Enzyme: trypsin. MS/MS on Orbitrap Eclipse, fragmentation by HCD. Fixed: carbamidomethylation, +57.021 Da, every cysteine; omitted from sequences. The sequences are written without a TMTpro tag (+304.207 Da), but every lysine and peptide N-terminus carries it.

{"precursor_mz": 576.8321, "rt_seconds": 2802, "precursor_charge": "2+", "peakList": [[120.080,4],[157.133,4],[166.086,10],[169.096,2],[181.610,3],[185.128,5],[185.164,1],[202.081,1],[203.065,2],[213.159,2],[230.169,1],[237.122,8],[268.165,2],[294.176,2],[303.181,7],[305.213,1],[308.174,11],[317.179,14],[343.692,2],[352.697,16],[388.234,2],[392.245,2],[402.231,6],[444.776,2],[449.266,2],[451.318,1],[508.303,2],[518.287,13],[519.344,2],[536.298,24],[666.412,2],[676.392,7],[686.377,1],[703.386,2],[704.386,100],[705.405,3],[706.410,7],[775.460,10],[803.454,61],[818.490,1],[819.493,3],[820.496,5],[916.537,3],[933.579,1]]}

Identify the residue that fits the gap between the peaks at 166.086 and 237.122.
The peaks are 71.036 apart, matching alanine (A) with residue mass 71.037.

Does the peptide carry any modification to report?
No modification to report.

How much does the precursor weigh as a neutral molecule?
Subtract 1.00728 from the m/z and multiply the result by 2: 1151.650 Da.

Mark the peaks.
166.086 [y_1 +F], 237.122 [y_2 +A], 392.245 [b_1 +S], 449.266 [b_2 +G], 536.298 [b_3 +S], 704.386 [b_5 +PA], 803.454 [b_6 +V], 916.537 [b_7 +L], 518.287 [b_3-H2O], 686.377 [b_5-H2O], 508.303 [a_3], 676.392 [a_5], 775.460 [a_6], 157.133 [LA-CO internal], 169.096 [PA internal], 185.128 [LA internal], 185.164 [VL-CO internal], 213.159 [VL internal], 268.165 [PAV internal], 120.080 [immonium F], 305.213 [cleaved tag]

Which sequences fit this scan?
SGSPAVLAF (99%)

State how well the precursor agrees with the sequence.
With a calculated m/z of 576.8328, the error comes to -1.3 ppm.

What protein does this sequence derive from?
Nuclear pore membrane glycoprotein 210 (NUP210, Q8TEM1), residues 1725 to 1733.

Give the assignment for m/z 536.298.
m/z 536.298 is labelled b_3, which refers to the first 3 residues (SGS), charge 1+.

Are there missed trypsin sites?
Missed cleavages: none.